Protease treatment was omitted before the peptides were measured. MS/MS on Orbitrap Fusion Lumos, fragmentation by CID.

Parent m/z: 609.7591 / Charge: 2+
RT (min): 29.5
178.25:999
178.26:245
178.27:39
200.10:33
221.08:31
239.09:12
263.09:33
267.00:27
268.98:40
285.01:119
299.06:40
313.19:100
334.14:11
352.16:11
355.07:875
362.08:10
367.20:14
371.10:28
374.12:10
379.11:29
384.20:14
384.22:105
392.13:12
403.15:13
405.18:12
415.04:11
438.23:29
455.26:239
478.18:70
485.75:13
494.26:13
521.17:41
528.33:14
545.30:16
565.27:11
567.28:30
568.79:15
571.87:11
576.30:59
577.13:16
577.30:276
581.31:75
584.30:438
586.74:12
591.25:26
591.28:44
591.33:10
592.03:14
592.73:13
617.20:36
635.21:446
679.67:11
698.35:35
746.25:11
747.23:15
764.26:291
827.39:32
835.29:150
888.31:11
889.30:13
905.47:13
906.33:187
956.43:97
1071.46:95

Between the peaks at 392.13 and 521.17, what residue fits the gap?
The gap equals 129.04 and corresponds to glutamate (E), which has a residue mass of 129.04.

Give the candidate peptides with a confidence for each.
1. AQIAAENEEDE: 99%

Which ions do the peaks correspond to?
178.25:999 n/a
178.26:245 n/a
178.27:39 n/a
200.10:33 b2
221.08:31 n/a
239.09:12 n/a
263.09:33 y2
267.00:27 n/a
268.98:40 n/a
285.01:119 n/a
299.06:40 n/a
313.19:100 b3
334.14:11 n/a
352.16:11 n/a
355.07:875 n/a
362.08:10 n/a
367.20:14 b4-NH3
371.10:28 n/a
374.12:10 y3-H2O
379.11:29 n/a
384.20:14 n/a
384.22:105 b4
392.13:12 y3
403.15:13 n/a
405.18:12 n/a
415.04:11 n/a
438.23:29 b5-NH3
455.26:239 b5
478.18:70 n/a
485.75:13 n/a
494.26:13 n/a
521.17:41 y4
528.33:14 n/a
545.30:16 n/a
565.27:11 n/a
567.28:30 b6-NH3
568.79:15 n/a
571.87:11 n/a
576.30:59 n/a
577.13:16 n/a
577.30:276 n/a
581.31:75 n/a
584.30:438 b6
586.74:12 n/a
591.25:26 n/a
591.28:44 n/a
591.33:10 n/a
592.03:14 n/a
592.73:13 n/a
617.20:36 y5-H2O
635.21:446 y5
679.67:11 n/a
698.35:35 b7
746.25:11 y6-H2O
747.23:15 y6-NH3
764.26:291 y6
827.39:32 b8
835.29:150 y7
888.31:11 y8-H2O
889.30:13 y8-NH3
905.47:13 n/a
906.33:187 y8
956.43:97 b9
1071.46:95 b10

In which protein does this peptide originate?
Rho GDP-dissociation inhibitor 1 (ARHGDIA, P52565), residues 12 to 22.

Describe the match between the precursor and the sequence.
From the calculated m/z, 609.7597, an error of -0.9 ppm follows.

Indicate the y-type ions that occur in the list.
y2, y3, y4, y5, y6, y7 and y8.

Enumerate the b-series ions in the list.
b2, b3, b4, b5, b6, b7, b8, b9 and b10.